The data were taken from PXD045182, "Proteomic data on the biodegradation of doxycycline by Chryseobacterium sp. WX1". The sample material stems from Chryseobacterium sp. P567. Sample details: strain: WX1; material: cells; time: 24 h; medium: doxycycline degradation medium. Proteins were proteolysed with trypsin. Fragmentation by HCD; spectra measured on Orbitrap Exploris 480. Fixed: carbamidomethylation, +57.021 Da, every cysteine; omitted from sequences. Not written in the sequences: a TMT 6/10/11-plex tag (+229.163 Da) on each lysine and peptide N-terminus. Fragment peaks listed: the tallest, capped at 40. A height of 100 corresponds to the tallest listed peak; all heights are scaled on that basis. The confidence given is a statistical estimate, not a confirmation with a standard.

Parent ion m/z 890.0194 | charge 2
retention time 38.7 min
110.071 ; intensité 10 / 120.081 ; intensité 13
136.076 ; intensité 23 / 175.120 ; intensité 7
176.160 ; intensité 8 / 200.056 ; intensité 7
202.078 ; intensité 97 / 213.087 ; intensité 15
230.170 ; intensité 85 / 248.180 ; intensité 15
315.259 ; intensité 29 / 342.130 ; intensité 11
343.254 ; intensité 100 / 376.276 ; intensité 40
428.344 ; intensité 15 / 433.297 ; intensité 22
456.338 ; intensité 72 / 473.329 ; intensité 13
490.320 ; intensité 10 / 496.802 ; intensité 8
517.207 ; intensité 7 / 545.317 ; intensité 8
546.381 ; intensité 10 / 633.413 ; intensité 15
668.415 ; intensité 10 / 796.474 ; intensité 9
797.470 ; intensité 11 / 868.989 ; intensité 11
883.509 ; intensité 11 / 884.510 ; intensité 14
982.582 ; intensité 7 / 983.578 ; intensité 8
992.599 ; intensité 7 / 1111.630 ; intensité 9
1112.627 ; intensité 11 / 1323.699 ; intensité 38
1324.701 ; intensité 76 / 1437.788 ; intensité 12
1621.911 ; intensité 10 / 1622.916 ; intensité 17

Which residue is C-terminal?
Lysine, written K.

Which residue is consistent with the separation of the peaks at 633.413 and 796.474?
The residue mass of tyrosine (Y) is 163.063, which matches the gap of 163.061.

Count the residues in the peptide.
It has 12 residues.

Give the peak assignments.
- y1, 376.276
- y2, 433.297
- y3, 546.381
- y4, 633.413
- y5, 796.474
- y6, 883.509
- y7, 982.582
- y8, 1111.630
- y10, 1323.699
- b1, 343.254
- b2, 456.338
- b4, 668.415
- a1, 315.259
- a2, 428.344
- int(PD), 213.087
- int(PDE), 342.130
- immonium Y, 136.076
- intact tag, 230.170
- y7 M+1, 983.578
- y8 M+1, 1112.627

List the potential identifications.
LIPDEVSYSLGK - confident